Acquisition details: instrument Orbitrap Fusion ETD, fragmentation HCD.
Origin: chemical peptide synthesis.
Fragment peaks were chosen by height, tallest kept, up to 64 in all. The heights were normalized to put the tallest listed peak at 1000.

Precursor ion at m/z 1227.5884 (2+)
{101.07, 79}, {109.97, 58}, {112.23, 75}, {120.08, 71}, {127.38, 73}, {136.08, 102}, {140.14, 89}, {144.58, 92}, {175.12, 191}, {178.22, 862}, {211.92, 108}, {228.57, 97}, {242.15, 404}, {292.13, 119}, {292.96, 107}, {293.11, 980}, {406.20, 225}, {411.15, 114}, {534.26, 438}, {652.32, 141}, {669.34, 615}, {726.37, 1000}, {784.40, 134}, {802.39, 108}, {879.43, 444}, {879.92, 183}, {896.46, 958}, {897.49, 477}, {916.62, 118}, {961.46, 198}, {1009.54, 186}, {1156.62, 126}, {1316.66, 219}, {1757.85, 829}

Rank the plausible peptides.
YELQYPGTWC[+57.0215]FIGLGPPGGWR - secure

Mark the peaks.
101.07 imm Q, 120.08 imm F, 136.08 imm Y, 175.12 y1, 242.15 int(LQ), 292.13 int(QY), 293.11 b2, 406.20 b3, 534.26 b4, 652.32 y6-NH3, 669.34 y6, 726.37 y7, 802.39 y14^2+, 879.43 y16^2+, 879.92 y16^2+ 13C, 896.46 y9, 1009.54 y10, 1156.62 y11, 1316.66 y12, 1757.85 y16

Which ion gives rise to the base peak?
The signal at m/z 726.37 is annotated y7: the last 7 residues (GPPGGWR), charge 1+.

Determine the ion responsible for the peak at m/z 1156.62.
m/z 1156.62 corresponds to y11, i.e. the last 11 residues (FIGLGPPGGWR), charge 1+.

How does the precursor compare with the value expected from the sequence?
By calculation the m/z is 1227.5886, which means an error of -0.2 ppm.